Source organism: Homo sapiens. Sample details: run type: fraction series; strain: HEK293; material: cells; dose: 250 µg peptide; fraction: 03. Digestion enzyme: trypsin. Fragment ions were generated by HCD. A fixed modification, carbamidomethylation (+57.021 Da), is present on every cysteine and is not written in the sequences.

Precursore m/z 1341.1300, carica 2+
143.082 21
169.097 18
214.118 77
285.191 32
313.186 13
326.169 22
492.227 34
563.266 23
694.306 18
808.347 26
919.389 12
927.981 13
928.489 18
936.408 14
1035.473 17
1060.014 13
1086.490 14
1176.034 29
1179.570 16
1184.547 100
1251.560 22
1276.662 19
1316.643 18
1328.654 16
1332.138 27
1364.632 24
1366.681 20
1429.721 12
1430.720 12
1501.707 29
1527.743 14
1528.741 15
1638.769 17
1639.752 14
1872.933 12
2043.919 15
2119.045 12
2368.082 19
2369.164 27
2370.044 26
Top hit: AAAVPVEFQEHHLSEVQNMASEEK at M+1
Reliability: good, 90%
Modifications: none; Monoisotopic mass: 2679.2599 Da; Intensity explained: 73%; Cleavages seen: 14 of 23; Protein match: Isocitrate dehydrogenase [NAD] subunit beta, mitochondrial (IDH3B, O43837); Taxon: Homo sapiens; Order not fixed by the main ion series: P5-V6, E7-E10, S14-E15, S21-K24
Annotated peaks: b2 at 143.08 | b3 at 214.12 | a4 at 285.19 | b4 at 313.19 | int(PVE) at 326.17 | y4 at 492.23 | y5 at 563.27 | y6 at 694.31 | y7 at 808.35 | y8-NH3 at 919.39 | y8 at 936.41 | y9 at 1035.47 | y18^2 at 1086.49 | y20-NH3^2 at 1176.03 | b11 at 1179.57 | y20^2 at 1184.55 | y11 at 1251.56 | b12 at 1316.64 | prec-NH3^2 at 1332.14 | y12 at 1364.63 | b13 at 1429.72 | b13 13C at 1430.72 | y13 at 1501.71 | y14 at 1638.77 | b17 at 1872.93 | y20 at 2368.08